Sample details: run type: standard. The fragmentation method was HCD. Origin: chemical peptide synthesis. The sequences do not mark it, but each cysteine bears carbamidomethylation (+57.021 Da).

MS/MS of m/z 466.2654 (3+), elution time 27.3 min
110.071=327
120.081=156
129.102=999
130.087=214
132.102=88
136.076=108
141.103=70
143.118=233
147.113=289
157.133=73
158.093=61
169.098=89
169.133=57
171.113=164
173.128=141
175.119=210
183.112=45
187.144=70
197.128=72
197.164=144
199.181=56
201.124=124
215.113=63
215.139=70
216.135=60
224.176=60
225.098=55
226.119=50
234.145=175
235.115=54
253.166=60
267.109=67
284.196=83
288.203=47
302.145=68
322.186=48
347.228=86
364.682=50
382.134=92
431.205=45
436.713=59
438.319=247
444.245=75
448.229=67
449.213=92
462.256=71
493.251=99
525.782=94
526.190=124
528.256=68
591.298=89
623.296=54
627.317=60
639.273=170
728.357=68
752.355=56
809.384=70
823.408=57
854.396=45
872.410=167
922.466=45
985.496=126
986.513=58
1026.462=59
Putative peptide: KLGILGSHEDLSK
Estimated confidence: confident, 99%
Modified residues: none
Formula: C61H105N17O20
Share of listed intensity explained: 48%
Cleavages seen: 8 of 12
Neutral mass: 1395.774 Da
Order taken from the database: K1-I4, G6-S7
Peaks accounted for:
immonium H: 110.071
y1-H2O: 129.102
y1-NH3: 130.087
b3-H2O²⁺: 141.103
y1: 147.113
y2-H2O: 216.135
b2-H2O: 224.176
y2: 234.145
internal LGI: 284.196
y3: 347.228
y6²⁺: 364.682
internal HED: 382.134
y8²⁺: 436.713
y4-H2O: 444.245
y4: 462.256
y9²⁺: 493.251
b10²⁺: 525.782
y5: 591.298
y6: 728.357
y8-H2O: 854.396
y8: 872.410
y9: 985.496